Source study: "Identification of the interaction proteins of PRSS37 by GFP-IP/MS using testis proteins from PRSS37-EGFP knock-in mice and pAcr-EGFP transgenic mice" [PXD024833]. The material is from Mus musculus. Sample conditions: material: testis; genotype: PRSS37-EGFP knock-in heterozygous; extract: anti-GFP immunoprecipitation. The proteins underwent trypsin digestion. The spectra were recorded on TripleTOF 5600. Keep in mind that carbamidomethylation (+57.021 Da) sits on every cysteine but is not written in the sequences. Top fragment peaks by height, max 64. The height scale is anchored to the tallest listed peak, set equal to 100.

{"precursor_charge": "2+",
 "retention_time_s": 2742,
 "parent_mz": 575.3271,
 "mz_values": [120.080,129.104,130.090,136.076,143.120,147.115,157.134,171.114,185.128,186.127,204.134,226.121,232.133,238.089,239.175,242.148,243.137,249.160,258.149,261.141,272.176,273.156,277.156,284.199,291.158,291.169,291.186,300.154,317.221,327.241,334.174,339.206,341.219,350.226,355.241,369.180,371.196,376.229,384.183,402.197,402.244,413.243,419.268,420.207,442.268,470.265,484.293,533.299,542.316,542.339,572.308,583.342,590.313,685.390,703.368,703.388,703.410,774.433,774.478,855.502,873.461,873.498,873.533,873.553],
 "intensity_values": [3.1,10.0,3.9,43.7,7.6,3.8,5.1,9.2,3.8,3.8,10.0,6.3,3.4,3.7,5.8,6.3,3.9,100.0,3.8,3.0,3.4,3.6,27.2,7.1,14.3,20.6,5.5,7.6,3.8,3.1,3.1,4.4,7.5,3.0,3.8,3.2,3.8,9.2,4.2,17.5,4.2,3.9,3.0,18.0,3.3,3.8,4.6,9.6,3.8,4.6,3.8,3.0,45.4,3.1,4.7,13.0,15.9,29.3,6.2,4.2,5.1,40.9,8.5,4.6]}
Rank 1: YIVAIGLESGK (confident, 99%)
Share of listed intensity explained: 70%
Bonds covered: 9 of 10
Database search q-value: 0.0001
Species: Mus musculus
Measured neutral mass: 1148.640 Da
Order not shown by the fragments: Y1-I2
Annotation:
136.076  imm Y
147.115  y(1)+
157.134  int(AI-CO)
171.114  int(VA)
185.128  int(AI)
204.134  y(2)+
242.148  int(AIG)
249.160  a(2)+
258.149  y(5)-H2O++
273.156  y(3)-H2O+
277.156  b(2)+
291.169  y(3)+
300.154  int(GLE)
341.219  int(VAIG)
376.229  b(3)+
402.197  y(4)-H2O+
420.207  y(4)+
533.299  y(5)+
542.339  b(5)-H2O+
572.308  y(6)-H2O+
590.313  y(6)+
685.390  y(7)-H2O+
703.388  y(7)+
774.433  y(8)+
855.502  y(9)-H2O+
873.498  y(9)+